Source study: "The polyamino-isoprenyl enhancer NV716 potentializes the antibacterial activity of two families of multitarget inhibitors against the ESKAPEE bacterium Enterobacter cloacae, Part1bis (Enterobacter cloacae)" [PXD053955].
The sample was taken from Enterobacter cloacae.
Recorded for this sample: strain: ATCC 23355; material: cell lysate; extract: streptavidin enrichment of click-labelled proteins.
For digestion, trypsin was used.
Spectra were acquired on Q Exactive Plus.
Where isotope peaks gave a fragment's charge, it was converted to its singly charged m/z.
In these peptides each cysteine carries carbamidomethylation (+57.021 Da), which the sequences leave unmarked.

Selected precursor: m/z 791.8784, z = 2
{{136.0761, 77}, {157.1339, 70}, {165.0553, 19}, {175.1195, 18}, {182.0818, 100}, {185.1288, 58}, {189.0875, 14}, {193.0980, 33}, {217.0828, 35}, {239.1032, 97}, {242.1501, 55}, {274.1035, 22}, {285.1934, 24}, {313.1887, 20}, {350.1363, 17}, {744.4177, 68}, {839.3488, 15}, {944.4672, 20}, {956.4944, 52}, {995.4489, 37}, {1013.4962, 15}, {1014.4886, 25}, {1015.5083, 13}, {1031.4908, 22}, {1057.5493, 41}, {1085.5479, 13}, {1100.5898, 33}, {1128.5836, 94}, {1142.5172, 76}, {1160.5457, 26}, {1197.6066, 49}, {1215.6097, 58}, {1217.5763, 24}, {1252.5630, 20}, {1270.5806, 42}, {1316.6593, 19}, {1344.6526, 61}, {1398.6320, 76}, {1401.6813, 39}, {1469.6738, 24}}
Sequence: LAGAQFRPDTASEGY (secure, 99%)
Mods: none; Elemental formula: C69H103N19O24; Theoretical neutral mass: 1581.7423 Da; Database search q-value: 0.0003; Species: Enterobacter cloacae; Measured neutral mass: 1581.742 Da
Peak labels:
136.08: imm(Y)
157.13: a2
182.08: y1
185.13: b2
189.09: int. DT-CO
217.08: int. DT
239.10: y2
242.15: b3
274.10: int. SEG
285.19: a4
313.19: b4
350.14: y3-H2O
744.42: b7
839.35: y8
956.49: b9
995.45: y9
1057.55: b10
1100.59: a11
1128.58: b11
1142.52: y10
1197.61: b12-H2O
1215.61: b12
1252.56: y11-H2O
1270.58: y11
1316.66: a13
1344.65: b13
1398.63: y13
1401.68: b14
1469.67: y14